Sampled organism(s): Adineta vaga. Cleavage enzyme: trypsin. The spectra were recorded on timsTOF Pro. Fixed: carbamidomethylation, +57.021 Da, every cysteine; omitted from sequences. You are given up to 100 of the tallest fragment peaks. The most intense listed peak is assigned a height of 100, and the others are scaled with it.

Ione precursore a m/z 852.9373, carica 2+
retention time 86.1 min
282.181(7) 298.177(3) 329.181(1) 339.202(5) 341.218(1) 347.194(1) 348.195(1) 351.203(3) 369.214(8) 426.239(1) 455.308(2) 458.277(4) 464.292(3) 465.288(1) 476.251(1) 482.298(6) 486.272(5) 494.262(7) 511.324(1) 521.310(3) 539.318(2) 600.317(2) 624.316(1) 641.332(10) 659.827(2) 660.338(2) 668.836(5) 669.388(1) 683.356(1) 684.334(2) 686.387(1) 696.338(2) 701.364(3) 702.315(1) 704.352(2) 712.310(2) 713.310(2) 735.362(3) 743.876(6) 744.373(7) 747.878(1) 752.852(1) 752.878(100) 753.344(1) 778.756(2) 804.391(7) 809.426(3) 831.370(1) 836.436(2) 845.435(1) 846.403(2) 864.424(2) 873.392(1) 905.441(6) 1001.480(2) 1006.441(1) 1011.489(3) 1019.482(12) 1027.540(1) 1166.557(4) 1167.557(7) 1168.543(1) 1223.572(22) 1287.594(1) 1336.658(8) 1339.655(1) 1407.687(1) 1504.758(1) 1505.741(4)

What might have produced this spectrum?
{"SLPALGFNTYFFEAK": "99%"}

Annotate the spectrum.
282.181	int(LPA)
298.177	b3
329.181	y3-18
339.202	int(PALG)
341.218	a4
347.194	y3
351.203	b4-18
369.214	b4
464.292	b5-18
476.251	y4-18
482.298	b5
486.272	int(PALGF)
494.262	y4
511.324	a6
521.310	b6-18
539.318	b6
600.317	int(PALGFN)
641.332	y5
659.827	y11-18^2
668.836	y11^2
686.387	b7
704.352	y12^2
743.876	y13-18^2
744.373	y13-17^2
752.878	y13^2
804.391	y6
809.426	y14^2
905.441	y7
1001.480	y8-18
1019.482	y8
1166.557	y9
1223.572	y10
1336.658	y11
1407.687	y12
1504.758	y13

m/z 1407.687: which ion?
m/z 1407.687: y12, the last 12 residues (ALGFNTYFFEAK), charge 1+.